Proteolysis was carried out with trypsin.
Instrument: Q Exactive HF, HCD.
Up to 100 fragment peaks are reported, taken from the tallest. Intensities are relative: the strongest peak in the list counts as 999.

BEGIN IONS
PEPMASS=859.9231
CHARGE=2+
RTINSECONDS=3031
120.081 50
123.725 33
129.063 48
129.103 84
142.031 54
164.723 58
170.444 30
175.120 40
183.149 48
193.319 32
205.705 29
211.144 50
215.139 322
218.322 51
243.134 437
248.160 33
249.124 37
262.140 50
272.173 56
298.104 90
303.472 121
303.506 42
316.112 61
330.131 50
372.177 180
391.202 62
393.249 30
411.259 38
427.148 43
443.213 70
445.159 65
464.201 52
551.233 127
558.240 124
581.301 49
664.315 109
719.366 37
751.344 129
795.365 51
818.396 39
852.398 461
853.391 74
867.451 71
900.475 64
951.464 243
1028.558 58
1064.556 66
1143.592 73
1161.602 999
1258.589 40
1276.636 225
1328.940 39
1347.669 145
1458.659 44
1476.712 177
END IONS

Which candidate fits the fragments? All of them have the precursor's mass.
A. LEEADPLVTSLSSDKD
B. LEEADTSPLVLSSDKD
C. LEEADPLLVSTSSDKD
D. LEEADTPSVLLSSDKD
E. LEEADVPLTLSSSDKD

Answer: A
Count the b and y ions that match: 18 for A, 13 for B, 14 for C, 13 for D and 15 for E.

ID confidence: very high
Marked peaks: internal-PL-CO 183.149 | internal-PL 211.144 | a2 215.139 | b2 243.134 | y2 262.140 | internal-EAD-H2O 298.104 | internal-EAD 316.112 | internal-EEA 330.131 | b3 372.177 | internal-PLVT 411.259 | b4 443.213 | internal-EEAD 445.159 | y4 464.201 | y5 551.233 | b5 558.240 | y11 2+ 581.301 | y6 664.315 | y7 751.344 | y8 852.398 | b8 867.451 | y9 951.464 | y10 1064.556 | y11-H2O 1143.592 | y11 1161.602 | y12 1276.636 | y13 1347.669 | y14 1476.712